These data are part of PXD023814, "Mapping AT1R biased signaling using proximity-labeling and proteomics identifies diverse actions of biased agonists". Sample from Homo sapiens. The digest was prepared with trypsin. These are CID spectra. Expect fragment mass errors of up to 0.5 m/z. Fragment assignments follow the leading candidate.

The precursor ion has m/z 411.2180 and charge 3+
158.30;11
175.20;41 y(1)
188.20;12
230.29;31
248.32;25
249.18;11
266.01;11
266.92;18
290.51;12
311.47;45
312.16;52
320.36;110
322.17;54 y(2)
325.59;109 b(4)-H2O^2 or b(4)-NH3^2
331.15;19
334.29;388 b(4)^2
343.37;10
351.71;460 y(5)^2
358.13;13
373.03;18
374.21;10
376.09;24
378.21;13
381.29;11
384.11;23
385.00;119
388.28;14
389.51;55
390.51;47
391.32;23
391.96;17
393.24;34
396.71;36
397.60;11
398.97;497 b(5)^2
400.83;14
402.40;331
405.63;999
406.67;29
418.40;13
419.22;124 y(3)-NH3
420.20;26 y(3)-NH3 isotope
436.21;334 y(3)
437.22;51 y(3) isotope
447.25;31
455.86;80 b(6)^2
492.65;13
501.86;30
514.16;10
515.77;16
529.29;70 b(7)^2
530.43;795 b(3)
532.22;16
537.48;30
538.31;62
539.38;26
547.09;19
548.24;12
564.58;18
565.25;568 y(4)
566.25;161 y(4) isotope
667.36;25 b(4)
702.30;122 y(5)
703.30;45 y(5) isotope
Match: [+229.1629]-TAQHENFR - 99%
Mods: a TMT 6/10/11-plex tag on the N-terminus | Calculated mass: 1230.6308 Da | Mass error: +1.1 ppm | Protein's organism: Homo sapiens | Measured neutral mass: 1230.632 Da